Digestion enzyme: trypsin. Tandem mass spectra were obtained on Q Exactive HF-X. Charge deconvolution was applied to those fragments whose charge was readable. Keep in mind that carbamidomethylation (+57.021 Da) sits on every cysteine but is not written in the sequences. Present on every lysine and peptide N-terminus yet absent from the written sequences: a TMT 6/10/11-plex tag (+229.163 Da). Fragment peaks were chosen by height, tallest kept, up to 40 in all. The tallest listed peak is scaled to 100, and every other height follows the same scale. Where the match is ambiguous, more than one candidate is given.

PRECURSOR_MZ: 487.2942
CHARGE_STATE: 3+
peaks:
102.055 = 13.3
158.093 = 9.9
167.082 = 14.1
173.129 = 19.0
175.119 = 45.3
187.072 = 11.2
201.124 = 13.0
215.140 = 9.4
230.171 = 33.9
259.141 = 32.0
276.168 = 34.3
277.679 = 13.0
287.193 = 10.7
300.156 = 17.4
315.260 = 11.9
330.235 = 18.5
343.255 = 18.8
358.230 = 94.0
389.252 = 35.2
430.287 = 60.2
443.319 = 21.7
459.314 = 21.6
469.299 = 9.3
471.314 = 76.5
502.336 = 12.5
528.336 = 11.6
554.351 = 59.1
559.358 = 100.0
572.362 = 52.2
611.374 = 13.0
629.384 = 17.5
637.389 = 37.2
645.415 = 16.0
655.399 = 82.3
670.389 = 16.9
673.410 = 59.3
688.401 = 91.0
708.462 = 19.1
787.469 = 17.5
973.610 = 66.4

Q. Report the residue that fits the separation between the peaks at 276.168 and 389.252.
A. With a residue mass of 113.084, leucine or isoleucine (L/I) matches the gap of 113.084.

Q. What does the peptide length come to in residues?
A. The peptide has 12 residues.

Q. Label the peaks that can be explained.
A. 102.055: imm E, 158.093: y1-NH3, 173.129: int(TV-CO), 175.119: y1, 187.072: int(EG), 201.124: int(TV), 215.140: int(LT), 230.171: intact tag, 259.141: y2-NH3, 276.168: y2, 287.193: b1, 300.156: int(EGL), 330.235: a2, 358.230: b2, 389.252: y3, 443.319: a3, 471.314: b3, 502.336: y4, 554.351: b4-H2O, 559.358: y5, 572.362: b4, 645.415: a5, 655.399: b5-H2O, 670.389: y6-H2O, 673.410: b5, 688.401: y6, 787.469: y7

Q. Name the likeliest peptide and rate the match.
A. GALTTVEGLITR
Assignment confidence: 99%
Alternative assignments: -